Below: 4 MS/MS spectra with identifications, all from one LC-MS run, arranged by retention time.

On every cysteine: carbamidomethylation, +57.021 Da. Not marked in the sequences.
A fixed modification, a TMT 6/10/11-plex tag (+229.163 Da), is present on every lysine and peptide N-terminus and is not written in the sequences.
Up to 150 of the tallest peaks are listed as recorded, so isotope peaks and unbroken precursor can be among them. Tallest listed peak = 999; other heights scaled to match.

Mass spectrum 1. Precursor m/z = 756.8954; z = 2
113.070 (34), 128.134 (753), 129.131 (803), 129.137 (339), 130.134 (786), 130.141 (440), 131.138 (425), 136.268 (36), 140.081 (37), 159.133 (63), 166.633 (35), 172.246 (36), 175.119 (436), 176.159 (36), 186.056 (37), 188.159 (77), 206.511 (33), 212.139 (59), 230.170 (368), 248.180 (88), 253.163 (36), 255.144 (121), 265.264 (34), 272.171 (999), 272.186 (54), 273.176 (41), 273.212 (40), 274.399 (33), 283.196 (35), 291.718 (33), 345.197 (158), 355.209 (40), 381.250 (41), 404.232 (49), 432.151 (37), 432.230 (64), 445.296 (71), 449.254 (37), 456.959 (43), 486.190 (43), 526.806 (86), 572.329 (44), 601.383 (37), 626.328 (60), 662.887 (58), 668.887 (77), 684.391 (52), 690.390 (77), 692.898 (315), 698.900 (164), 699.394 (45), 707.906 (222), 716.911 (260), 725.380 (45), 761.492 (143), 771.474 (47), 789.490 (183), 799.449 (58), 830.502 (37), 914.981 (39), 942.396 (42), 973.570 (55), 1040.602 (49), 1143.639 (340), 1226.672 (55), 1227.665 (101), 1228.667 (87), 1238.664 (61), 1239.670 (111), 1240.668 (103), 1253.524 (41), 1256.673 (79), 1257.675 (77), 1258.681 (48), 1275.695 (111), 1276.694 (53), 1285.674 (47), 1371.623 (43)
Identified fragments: 175.12 -> y1, 272.17 -> y2, 345.20 -> b1, 432.23 -> b2, 789.49 -> b3, 973.57 -> b5, 255.14 -> y2-NH3, 355.21 -> y3-H3PO4, 626.33 -> y6-H3PO4, 771.47 -> b3-H2O, 1143.64 -> b7-H3PO4, 572.33 -> b7-H3PO4++, 404.23 -> a2, 761.49 -> a3, 707.91 -> precursor-H3PO4++, 445.30 -> internal SK, 230.17 -> cleaved tag, 128.13 -> tag reporter, 129.13 -> tag reporter, 129.14 -> tag reporter, 130.13 -> tag reporter, 130.14 -> tag reporter, 131.14 -> tag reporter, 273.18 -> y2 iso1
Candidate: DSKPSST[Phospho]PR
How sure: high
Formula: C55[13C]8H108N15[15N]2O23P; Calculated monoisotopic mass: 1511.7751 Da; Matched intensity: 67%; Cleavages seen: 6 of 8

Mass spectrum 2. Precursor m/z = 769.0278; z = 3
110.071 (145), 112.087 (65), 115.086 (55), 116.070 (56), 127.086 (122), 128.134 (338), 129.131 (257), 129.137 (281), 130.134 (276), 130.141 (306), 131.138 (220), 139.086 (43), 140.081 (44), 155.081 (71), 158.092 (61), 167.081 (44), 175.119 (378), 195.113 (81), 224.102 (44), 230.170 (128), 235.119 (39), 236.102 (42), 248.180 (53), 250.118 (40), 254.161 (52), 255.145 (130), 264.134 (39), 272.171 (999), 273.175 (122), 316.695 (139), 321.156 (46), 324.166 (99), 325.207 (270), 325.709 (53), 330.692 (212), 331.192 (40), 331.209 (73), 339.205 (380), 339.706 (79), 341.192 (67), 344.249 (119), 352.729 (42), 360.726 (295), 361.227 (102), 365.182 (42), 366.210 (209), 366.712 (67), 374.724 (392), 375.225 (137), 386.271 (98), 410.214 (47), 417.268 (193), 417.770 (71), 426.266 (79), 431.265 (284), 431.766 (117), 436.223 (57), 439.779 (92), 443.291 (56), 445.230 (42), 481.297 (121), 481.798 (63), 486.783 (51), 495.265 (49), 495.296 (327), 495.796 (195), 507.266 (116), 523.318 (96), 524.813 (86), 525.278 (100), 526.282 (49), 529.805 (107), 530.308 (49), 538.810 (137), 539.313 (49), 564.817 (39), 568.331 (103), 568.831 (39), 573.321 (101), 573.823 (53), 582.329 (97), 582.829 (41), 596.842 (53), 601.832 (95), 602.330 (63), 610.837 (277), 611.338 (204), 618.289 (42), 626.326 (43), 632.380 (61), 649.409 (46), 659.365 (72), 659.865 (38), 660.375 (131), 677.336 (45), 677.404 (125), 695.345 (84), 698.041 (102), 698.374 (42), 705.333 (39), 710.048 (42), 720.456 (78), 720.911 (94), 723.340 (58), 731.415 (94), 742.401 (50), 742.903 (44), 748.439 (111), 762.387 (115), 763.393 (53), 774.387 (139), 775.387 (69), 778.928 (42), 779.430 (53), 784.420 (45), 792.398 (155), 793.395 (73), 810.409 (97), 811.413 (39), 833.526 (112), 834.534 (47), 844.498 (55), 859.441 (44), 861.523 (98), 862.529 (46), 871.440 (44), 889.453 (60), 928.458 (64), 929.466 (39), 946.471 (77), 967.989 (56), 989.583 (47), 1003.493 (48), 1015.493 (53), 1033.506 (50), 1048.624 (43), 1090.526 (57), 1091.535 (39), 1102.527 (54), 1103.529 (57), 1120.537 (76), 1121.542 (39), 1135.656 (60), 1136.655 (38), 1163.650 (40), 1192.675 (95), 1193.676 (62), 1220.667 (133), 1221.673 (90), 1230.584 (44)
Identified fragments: 175.12 -> y1, 272.17 -> y2, 386.27 -> b1, 443.29 -> b2, 677.40 -> b4, 339.21 -> b4++, 748.44 -> b5, 374.72 -> b5++, 861.52 -> b6, 431.27 -> b6++, 989.58 -> b7, 495.30 -> b7++, 538.81 -> b8++, 1163.65 -> b9, 582.33 -> b9++, 1220.67 -> b10, 610.84 -> b10++, 659.37 -> b11++, 158.09 -> y1-NH3, 254.16 -> y2-H2O, 255.15 -> y2-NH3, 341.19 -> y3-H3PO4, 525.28 -> y5-H3PO4, 626.33 -> y6-H3PO4, 426.27 -> b2-NH3, 523.32 -> b3-NH3, 660.38 -> b4-NH3, 330.69 -> b4-NH3++, 731.42 -> b5-NH3, 366.21 -> b5-NH3++, 844.50 -> b6-NH3, 486.78 -> b7-NH3++, 529.81 -> b8-H2O++, 573.32 -> b9-H2O++, 601.83 -> b10-H2O++, 742.40 -> b13-H3PO4++, 649.41 -> a4, 833.53 -> a6, 1135.66 -> a9, 1192.68 -> a10, 127.09 -> internal GP-CO, 155.08 -> internal GP, 195.11 -> internal PP, 235.12 -> internal PH, 110.07 -> H immonium, 112.09 -> R-NH3 immonium, 230.17 -> cleaved tag, 128.13 -> tag reporter, 129.13 -> tag reporter, 129.14 -> tag reporter, 130.13 -> tag reporter, 130.14 -> tag reporter, 131.14 -> tag reporter, 273.18 -> y2 iso1, 331.19 -> b4-NH3++ iso1, 339.71 -> b4++ iso1, 366.71 -> b5-NH3++ iso1, 375.23 -> b5++ iso1, 431.77 -> b6++ iso1, 495.80 -> b7++ iso1, 526.28 -> y5-H3PO4 iso1, 530.31 -> b8-H2O++ iso1, 539.31 -> b8++ iso1, 573.82 -> b9-H2O++ iso1, 582.83 -> b9++ iso1, 602.33 -> b10-H2O++ iso1, 611.34 -> b10++ iso1, 659.87 -> b11++ iso1, 742.90 -> b13-H3PO4++ iso1, 834.53 -> a6 iso1, 862.53 -> b6 iso1, 1136.66 -> a9 iso1, 1193.68 -> a10 iso1, 1221.67 -> b10 iso1
Candidate: RGPHALQSSGPPS[Phospho]TPSS[Phospho]PR
How sure: fairly high
Formula: C88[13C]4H152N29[15N]O35P2; Calculated monoisotopic mass: 2304.0616 Da; Matched intensity: 65%; Cleavages seen: 12 of 18

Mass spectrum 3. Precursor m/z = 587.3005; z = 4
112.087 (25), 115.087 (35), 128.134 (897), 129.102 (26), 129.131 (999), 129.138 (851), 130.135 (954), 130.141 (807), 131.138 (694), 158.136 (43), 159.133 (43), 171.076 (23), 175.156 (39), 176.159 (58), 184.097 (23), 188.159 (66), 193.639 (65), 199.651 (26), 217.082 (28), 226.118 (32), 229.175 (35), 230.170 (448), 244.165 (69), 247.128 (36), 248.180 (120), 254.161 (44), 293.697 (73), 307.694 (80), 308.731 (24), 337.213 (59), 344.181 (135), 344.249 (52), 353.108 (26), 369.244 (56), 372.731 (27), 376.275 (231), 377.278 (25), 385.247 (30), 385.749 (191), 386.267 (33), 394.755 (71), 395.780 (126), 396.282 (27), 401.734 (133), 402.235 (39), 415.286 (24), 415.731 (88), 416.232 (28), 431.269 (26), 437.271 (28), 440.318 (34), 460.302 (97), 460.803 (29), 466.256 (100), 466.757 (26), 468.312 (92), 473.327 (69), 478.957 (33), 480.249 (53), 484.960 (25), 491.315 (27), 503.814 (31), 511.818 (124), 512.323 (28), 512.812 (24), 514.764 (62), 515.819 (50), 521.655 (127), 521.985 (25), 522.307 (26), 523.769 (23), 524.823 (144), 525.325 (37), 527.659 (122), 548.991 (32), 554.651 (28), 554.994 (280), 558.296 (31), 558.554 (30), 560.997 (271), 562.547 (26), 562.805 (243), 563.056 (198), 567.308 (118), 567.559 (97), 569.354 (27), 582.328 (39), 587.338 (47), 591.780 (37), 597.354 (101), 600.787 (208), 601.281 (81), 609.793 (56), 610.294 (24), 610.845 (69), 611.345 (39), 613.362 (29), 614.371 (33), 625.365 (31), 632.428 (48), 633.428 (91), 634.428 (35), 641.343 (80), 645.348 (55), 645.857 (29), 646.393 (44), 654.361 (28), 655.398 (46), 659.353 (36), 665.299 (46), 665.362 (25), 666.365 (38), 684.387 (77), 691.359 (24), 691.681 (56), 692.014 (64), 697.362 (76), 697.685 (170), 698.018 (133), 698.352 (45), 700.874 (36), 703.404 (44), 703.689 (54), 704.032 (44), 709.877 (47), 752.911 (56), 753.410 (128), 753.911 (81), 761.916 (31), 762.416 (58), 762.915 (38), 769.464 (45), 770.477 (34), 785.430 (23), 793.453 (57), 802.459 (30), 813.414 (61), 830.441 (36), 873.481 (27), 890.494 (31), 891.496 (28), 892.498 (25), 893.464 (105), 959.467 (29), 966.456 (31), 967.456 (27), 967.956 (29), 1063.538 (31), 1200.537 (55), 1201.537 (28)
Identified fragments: 376.28 -> y1, 395.78 -> y3++, 460.30 -> y4++, 524.82 -> y5++, 610.85 -> y7++, 386.27 -> b1, 193.64 -> b1++, 307.69 -> b3++, 415.73 -> b5++, 480.25 -> b6++, 515.82 -> y5-H2O++, 709.88 -> y9-H3PO4++, 468.31 -> b2-NH3, 597.35 -> b3-NH3, 684.39 -> b4-NH3, 514.76 -> b7-H3PO4++, 600.79 -> b9-H3PO4++, 562.81 -> precursor-H3PO4++++, 112.09 -> R-NH3 immonium, 230.17 -> cleaved tag, 128.13 -> tag reporter, 129.13 -> tag reporter, 129.14 -> tag reporter, 130.14 -> tag reporter, 130.14 -> tag reporter, 131.14 -> tag reporter, 377.28 -> y1 iso1, 396.28 -> y3++ iso1, 416.23 -> b5++ iso1, 460.80 -> y4++ iso1, 525.33 -> y5++ iso1, 563.06 -> precursor-H3PO4++++ iso1, 611.35 -> y7++ iso1
Candidate: RVESEES[Phospho]GDEEGKK
How sure: high
Formula: C86[13C]12H164N22[15N]3O38P; Calculated monoisotopic mass: 2345.1720 Da; Matched intensity: 55%; Cleavages seen: 9 of 13; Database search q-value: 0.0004

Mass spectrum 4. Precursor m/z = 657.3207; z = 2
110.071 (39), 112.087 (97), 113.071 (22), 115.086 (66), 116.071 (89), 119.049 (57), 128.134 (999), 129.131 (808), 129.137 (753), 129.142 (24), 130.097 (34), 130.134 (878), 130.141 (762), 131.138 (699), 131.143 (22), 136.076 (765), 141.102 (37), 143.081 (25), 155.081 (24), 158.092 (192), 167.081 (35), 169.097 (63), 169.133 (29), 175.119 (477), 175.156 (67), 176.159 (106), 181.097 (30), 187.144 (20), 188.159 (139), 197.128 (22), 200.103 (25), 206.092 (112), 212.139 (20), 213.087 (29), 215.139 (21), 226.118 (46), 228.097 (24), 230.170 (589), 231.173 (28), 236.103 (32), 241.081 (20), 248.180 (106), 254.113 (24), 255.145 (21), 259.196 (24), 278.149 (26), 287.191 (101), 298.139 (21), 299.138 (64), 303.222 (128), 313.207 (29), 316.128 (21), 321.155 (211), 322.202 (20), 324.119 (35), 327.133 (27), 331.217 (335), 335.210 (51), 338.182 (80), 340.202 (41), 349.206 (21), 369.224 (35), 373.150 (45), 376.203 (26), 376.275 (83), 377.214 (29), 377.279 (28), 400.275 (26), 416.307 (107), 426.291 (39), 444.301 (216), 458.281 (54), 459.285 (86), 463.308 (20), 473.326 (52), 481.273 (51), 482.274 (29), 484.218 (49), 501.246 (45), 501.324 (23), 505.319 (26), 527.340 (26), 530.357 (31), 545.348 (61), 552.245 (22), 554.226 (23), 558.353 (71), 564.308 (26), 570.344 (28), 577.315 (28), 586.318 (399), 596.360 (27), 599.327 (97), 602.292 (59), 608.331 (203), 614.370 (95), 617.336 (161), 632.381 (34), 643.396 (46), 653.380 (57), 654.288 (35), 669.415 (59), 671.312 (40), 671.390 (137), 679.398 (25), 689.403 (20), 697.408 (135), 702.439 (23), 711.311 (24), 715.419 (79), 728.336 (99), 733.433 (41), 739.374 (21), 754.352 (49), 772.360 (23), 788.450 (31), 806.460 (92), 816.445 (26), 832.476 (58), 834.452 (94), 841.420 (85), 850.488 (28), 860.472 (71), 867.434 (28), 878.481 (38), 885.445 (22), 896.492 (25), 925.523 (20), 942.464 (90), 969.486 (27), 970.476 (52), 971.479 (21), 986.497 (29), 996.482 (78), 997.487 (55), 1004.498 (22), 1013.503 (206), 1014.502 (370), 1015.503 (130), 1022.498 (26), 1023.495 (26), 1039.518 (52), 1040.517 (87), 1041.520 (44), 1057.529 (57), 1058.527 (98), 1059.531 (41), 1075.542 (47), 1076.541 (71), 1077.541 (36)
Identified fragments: 175.12 -> y1, 338.18 -> y2, 501.25 -> y3, 602.29 -> y4, 331.22 -> b1, 444.30 -> b2, 545.35 -> b3, 158.09 -> y1-NH3, 321.16 -> y2-NH3, 484.22 -> y3-NH3, 671.31 -> y5-H3PO4, 772.36 -> y6-H3PO4, 885.45 -> y7-H3PO4, 426.29 -> b2-H2O, 527.34 -> b3-H2O, 614.37 -> b4-H3PO4, 715.42 -> b5-H3PO4, 878.48 -> b6-H3PO4, 303.22 -> a1, 416.31 -> a2, 608.33 -> precursor-H3PO4++, 112.09 -> R-NH3 immonium, 136.08 -> Y immonium, 230.17 -> cleaved tag, 128.13 -> tag reporter, 129.13 -> tag reporter, 129.14 -> tag reporter, 129.14 -> tag reporter, 130.13 -> tag reporter, 130.14 -> tag reporter, 131.14 -> tag reporter, 131.14 -> tag reporter, 231.17 -> cleaved tag iso1
Candidate: TITS[Phospho]TYYR
How sure: fairly high
Not ruled out: TITST[Phospho]YYR [very low]
Formula: C53[13C]4H90N12[15N]O20P; Calculated monoisotopic mass: 1312.6267 Da; Matched intensity: 58%; Cleavages seen: 7 of 7

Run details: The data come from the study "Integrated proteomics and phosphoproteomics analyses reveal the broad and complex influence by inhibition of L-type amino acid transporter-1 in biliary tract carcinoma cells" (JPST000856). The sample was taken from Homo sapiens. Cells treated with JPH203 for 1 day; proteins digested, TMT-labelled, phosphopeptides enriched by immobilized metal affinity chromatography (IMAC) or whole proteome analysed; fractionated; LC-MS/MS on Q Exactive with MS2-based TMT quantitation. Conditions of this sample: strain: KKU-213; material: biliary tract cancer cells; extract: IMAC phosphopeptide enrichment. Protein digestion was performed with trypsin. The measurements were made on Q Exactive.